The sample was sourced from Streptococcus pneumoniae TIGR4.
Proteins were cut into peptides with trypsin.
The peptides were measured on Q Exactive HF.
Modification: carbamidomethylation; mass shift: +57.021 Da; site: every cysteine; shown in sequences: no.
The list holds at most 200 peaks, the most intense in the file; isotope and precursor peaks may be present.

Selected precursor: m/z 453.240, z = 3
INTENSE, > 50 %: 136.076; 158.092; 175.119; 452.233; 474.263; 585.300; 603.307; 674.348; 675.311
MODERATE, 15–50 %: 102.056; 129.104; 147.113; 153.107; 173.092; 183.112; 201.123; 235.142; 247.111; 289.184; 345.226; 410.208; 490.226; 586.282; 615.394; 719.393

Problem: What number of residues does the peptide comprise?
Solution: It contains 13 residues.

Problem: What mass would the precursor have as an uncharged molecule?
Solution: M = (m/z − 1.00728) × 3 = 1356.698 Da.

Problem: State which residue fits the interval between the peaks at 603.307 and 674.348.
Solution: The peaks are 71.041 apart, matching alanine (A) with residue mass 71.037.

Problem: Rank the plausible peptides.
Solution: KQAADAVAEEAVR
Posterior probability: 0.99

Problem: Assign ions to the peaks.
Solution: 175.119 -> y1; 345.226 -> y3; 474.263 -> y4; 603.307 -> y5; 674.348 -> y6; 585.300 -> b6; 158.092 -> y1-NH3; 586.282 -> y5-NH3; 102.056 -> E immonium

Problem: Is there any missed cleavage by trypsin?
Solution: 1, C-terminal to K1.